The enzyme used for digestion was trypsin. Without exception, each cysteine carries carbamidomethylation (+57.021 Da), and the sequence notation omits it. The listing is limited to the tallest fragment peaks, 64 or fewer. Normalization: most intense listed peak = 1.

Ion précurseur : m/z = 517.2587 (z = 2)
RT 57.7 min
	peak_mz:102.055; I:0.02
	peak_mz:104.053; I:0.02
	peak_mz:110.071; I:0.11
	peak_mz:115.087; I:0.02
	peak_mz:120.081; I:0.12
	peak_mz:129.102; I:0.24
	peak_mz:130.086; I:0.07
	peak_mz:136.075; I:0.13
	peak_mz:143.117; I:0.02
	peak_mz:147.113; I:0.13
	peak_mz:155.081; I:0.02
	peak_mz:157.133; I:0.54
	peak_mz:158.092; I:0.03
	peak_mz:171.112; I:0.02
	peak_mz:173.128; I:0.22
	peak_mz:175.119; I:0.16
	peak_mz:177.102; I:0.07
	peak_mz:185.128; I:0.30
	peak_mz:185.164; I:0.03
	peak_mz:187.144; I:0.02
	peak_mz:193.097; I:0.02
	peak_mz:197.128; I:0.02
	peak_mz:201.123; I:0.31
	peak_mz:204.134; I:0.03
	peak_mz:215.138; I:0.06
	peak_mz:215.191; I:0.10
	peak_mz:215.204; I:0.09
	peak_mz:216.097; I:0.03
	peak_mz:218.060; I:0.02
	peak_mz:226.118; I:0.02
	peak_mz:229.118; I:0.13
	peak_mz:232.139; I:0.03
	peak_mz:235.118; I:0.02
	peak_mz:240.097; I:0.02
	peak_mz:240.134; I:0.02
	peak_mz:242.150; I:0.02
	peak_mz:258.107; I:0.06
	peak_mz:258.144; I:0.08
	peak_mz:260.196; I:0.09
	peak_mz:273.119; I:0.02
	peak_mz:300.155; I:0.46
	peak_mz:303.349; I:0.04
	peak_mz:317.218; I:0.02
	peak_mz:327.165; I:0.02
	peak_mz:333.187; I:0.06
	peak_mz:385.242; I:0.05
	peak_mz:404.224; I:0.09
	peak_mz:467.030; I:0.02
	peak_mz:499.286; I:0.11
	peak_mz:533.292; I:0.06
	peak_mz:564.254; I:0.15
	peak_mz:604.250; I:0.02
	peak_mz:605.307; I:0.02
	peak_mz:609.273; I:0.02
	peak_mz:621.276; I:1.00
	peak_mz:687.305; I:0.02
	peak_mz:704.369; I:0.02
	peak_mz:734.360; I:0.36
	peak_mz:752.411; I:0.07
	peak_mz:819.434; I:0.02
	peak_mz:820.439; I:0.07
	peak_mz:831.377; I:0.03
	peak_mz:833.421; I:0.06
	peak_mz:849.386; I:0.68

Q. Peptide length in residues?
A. Residue count: 10.

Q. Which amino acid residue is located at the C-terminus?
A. R, arginine.

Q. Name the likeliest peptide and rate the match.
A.
1. ALDIGCATGR (confident, 98%)

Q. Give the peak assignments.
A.
143.117 internal-IG-CO
157.133 a2
158.092 y1-NH3
171.112 internal-IG
175.119 y1
185.128 b2
201.123 internal-LD-CO
218.060 internal-GC
229.118 internal-LD
232.139 y2
300.155 b3
333.187 y3
404.224 y4
564.254 y5
604.250 y6-NH3
621.276 y6
734.360 y7
831.377 y8-H2O
849.386 y8

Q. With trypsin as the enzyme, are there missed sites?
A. No missed sites.

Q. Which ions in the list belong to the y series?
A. y1, y2, y3, y4, y5, y6, y7 and y8.

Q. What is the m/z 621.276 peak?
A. Identity of m/z 621.276: y6 - the last 6 residues (GCATGR), charge 1+.